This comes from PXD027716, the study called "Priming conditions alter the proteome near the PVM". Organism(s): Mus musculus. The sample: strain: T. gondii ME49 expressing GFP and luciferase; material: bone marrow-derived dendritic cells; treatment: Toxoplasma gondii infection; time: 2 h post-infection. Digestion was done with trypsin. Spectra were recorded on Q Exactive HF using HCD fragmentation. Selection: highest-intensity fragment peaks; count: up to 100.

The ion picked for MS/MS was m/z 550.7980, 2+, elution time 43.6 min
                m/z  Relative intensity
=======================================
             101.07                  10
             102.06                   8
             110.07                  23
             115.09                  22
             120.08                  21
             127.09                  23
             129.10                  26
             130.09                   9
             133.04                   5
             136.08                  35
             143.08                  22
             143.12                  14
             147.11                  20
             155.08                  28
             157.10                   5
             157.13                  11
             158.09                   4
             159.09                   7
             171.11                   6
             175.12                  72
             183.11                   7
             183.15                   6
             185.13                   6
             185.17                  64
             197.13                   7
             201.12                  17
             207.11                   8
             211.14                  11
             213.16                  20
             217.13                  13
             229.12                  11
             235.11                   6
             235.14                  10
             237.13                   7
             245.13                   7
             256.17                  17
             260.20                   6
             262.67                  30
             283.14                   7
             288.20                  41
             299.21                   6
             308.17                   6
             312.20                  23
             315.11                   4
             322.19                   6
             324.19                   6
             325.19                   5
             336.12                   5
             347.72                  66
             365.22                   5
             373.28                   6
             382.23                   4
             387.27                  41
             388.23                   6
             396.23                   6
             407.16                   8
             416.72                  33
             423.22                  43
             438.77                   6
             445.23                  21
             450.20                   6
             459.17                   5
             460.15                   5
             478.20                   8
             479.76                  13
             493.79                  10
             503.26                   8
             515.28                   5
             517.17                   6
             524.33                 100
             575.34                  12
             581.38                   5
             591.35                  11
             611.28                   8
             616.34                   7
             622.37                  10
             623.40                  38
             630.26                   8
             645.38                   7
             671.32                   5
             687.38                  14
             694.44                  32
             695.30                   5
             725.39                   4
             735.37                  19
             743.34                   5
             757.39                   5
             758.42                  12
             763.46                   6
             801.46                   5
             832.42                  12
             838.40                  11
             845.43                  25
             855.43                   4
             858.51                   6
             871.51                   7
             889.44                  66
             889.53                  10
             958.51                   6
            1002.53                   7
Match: AALC[Trioxidation]AVHVIR (90%)
Elemental formula: C46H81N15O14S
Theoretical neutral mass: 1099.5808 Da
Precursor error: +0.6 ppm
Bonds covered: 9 of 9
Taxon: Mus musculus
Precursor neutral mass: 1099.581 Da
Stretches of unproven order: none
Ions assigned: y_1 = 175.12 | y_2 = 288.20 | y_3 = 387.27 | y_4 = 524.33 | y_5 = 623.40 | y_5++ = 312.20 | y_6 = 694.44 | y_6++ = 347.72 | y_7 = 845.43 | y_7++ = 423.22 | y_8 = 958.51 | y_8++ = 479.76 | y_9++ = 515.28 | b_2 = 143.08 | b_3 = 256.17 | b_4 = 407.16 | b_5 = 478.20 | y_1-NH3 = 158.09 | a_2 = 115.09 | a_5 = 450.20 | internal AV-CO = 143.12 | internal AL-CO = 157.13 | internal AV = 171.11 | internal AL = 185.13 | internal VI-CO = 185.17 | internal VI = 213.16 | internal VH = 237.13 | internal AVH = 308.17 | internal ALC[Trioxidation] = 336.12 | internal C[Trioxidation]AVH = 459.17 | imm(H) = 110.07